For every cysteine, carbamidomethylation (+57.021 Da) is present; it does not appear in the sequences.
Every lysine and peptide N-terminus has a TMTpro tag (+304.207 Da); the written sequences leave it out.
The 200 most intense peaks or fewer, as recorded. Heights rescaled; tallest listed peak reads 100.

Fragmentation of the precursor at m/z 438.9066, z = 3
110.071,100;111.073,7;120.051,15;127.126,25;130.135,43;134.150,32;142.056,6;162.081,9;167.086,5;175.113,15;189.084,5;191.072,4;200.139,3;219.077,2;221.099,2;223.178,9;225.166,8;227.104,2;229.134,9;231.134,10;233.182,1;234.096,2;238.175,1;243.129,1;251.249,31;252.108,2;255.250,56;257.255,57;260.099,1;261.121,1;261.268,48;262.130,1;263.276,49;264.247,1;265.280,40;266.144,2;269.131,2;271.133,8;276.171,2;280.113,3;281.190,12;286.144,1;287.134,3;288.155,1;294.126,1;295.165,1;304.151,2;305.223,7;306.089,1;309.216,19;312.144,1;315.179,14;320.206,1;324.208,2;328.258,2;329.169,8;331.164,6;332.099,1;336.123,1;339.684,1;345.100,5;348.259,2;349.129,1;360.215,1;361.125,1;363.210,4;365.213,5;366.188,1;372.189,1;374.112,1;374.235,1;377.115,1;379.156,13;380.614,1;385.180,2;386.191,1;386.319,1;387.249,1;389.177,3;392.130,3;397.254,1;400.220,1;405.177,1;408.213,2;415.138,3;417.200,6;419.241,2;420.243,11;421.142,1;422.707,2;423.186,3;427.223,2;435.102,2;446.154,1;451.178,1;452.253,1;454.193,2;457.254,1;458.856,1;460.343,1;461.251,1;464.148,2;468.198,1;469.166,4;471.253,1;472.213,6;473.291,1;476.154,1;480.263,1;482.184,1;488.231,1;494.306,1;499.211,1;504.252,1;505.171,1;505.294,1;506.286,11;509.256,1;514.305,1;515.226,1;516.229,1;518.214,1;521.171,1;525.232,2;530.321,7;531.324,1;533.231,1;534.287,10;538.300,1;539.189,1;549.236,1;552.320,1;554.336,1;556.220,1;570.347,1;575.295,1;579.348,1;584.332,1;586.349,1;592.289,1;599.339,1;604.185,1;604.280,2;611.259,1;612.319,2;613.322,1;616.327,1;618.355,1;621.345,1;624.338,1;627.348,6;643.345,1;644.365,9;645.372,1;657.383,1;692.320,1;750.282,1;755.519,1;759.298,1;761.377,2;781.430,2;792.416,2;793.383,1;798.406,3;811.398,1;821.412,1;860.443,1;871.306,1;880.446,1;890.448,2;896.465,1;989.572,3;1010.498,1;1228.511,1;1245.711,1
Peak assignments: 110.07 immonium H, 111.07 immonium H isotope, 127.13 tag reporter, 130.14 tag reporter, 134.15 tag reporter, 287.13 y2-NH3, 400.22 y3-NH3, 420.24 b1, 506.29 b6^2+, 530.32 y4, 531.32 y4 isotope, 534.29 b2, 627.35 y5-NH3, 643.35 a3, 644.37 y5, 645.37 y5 isotope, 781.43 y6, 880.45 b5-H2O
What it could be:
1) DNHNLIER - good
Modified residues: only the fixed ones
Calculated mass: 1313.7013 Da
Error: -2.5 ppm
Intensity explained: 30%
Bond coverage: 5 of 7
Neutral mass: 1313.698 Da
Stretches of unproven order: E7-R8

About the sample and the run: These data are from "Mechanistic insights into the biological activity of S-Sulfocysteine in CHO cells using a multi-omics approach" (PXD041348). Derived from Cricetulus griseus. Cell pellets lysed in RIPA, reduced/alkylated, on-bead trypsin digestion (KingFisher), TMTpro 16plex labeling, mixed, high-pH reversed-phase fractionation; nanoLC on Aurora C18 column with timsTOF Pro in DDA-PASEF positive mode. Sample conditions: run type: fraction series; strain: CHO-K1 GS; material: cells; extract: tryptic peptides, high pH reversed-phase fraction; fraction: fraction 1. The digest was prepared with trypsin. Run on timsTOF Pro.